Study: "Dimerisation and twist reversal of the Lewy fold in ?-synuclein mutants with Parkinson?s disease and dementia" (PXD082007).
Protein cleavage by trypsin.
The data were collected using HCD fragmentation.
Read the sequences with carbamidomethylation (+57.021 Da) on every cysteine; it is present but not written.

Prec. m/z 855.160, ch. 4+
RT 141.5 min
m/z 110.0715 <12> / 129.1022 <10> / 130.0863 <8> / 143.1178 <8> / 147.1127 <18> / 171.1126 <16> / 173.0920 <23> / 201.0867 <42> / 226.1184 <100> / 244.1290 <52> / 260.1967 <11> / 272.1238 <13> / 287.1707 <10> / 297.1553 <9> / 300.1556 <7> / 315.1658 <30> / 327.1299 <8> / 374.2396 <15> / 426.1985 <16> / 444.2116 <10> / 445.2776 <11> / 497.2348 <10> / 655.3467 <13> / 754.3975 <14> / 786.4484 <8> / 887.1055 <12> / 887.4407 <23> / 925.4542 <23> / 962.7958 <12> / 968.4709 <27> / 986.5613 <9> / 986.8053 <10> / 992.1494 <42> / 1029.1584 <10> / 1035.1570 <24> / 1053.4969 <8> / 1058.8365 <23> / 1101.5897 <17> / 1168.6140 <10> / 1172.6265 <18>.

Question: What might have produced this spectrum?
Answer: GSVAEAEDCYNTALRLCPTHADSLNNLANIK
Match confidence: very strong
Close rivals: none found

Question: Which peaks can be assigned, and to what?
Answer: {"110.0715": "immonium H", "129.1022": "y1-H2O", "130.0863": "y1-NH3", "143.1178": "int(VA-CO)", "147.1127": "y1", "171.1126": "int(VA)", "173.0920": "int(TA)", "201.0867": "int(AE)", "226.1184": "b3-H2O", "244.1290": "b3", "260.1967": "y2", "272.1238": "int(AEA)", "287.1707": "a4", "297.1553": "b4-H2O", "300.1556": "int(VAE)", "315.1658": "b4", "374.2396": "y3", "426.1985": "b5-H2O", "444.2116": "b5", "445.2776": "y4", "497.2348": "b6-H2O", "655.3467": "y12(2+)", "754.3975": "y14(2+)", "786.4484": "y7", "887.1055": "y23(3+)", "887.4407": "y23(3+)+i", "925.4542": "y24(3+)", "968.4709": "y25(3+)", "986.5613": "y9", "992.1494": "y26(3+)", "1035.1570": "y27(3+)", "1058.8365": "y28(3+)", "1101.5897": "y10", "1168.6140": "y21(2+)", "1172.6265": "y11"}

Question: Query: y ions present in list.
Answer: y1, y2, y3, y4, y7, y9, y10, y11, y12, y14, y21, y23, y24, y25, y26, y27 and y28.

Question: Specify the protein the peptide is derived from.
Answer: UDP-N-acetylglucosamine--peptide N-acetylglucosaminyltransferase 110 kDa subunit (OGT, O15294), residues 307 to 337.